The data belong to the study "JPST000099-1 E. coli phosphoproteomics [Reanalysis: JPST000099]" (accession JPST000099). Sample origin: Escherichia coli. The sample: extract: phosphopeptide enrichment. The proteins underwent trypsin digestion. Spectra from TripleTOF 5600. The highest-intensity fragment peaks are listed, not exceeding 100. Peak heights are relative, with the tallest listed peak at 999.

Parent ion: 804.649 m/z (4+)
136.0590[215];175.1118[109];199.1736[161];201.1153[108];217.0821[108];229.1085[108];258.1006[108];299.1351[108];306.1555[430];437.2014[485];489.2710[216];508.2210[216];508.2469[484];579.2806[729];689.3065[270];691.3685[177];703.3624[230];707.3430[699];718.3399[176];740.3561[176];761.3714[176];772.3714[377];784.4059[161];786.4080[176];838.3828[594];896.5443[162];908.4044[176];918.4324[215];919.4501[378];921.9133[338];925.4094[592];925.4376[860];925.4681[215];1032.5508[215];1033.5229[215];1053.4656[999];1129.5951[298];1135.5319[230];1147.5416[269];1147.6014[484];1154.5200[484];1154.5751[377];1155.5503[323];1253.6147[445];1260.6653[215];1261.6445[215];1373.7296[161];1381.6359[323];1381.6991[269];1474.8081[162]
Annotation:
mz,ion
217.0821,int SE
306.1555,y(2)
437.2014,y(3)
489.2710,int FIDL
508.2469,y(4)
579.2806,y(5)
707.3430,y(6)
772.3714,b(7)
838.3828,y(7)
919.4501,b(8)
921.9133,y(18)++
925.4094,y(8)
1053.4656,y(9)
1147.5416,b(10)
1154.5200,y(10)
1373.7296,b(12)
1381.6359,y(13)
Candidates, best first:
1. LLDSEDVFIDLLTDSGTGAVTQSMQAAMMR (prob. 90%)
Modified residues: none
Elemental formula: C135H223N35O49S3
Explained intensity: 50%
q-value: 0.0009
From protein: Tryptophanase (tnaA, Q8XB34)
Protein positions: 40-69
Specificity: one end was not made by the enzyme
Order not shown by the fragments: L1-V7, I9-D10, T13-T17, G18-V20, M29-R30